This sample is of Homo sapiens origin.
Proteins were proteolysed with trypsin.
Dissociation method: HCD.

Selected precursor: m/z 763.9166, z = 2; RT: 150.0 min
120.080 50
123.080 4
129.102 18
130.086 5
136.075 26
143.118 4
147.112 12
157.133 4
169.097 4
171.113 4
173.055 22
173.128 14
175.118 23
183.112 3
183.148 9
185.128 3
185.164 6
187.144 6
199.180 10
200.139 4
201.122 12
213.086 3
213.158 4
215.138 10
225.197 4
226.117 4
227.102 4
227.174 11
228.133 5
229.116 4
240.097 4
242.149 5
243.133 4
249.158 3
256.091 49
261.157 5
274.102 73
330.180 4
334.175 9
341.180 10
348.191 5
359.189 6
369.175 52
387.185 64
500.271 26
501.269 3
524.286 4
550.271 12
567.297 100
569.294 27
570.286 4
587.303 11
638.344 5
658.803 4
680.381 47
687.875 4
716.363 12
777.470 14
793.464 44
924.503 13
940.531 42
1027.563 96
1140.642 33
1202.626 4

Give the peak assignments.
y1 at 175.118; y5 at 567.297; y6 at 680.381; y7 at 793.464; y8 at 940.531; y9 at 1027.563; y10 at 1140.642; b1 at 173.055; b2 at 274.102; b3 at 387.185; b4 at 500.271; b5 at 587.303; y5-NH3 at 550.271; b2-H2O at 256.091; b3-H2O at 369.175; b5-H2O at 569.294; b6-H2O at 716.363; a3 at 359.189; int(LS-CO) at 173.128; int(LS-H2O) at 183.112; int(TL-CO) at 187.144; int(LL-CO) at 199.180; int(LS) at 201.122; int(TL) at 215.138; int(LL) at 227.174; int(FL) at 261.157; int(LSF-H2O) at 330.180; int(LSF) at 348.191; imm(F) at 120.080

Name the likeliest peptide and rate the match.
[Carbamyl]-ETLLSFLLPGHTR (confidence 99%)

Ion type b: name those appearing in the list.
b1, b2, b3, b4 and b5.

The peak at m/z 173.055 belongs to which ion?
You are looking at b1 at m/z 173.055, which corresponds to the first residue (E), charge 1+.

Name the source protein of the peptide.
T-complex protein 11-like protein 1 (TCP11L1, Q9NUJ3), residues 139 to 151.

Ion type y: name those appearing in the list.
y1, y5, y6, y7, y8, y9 and y10.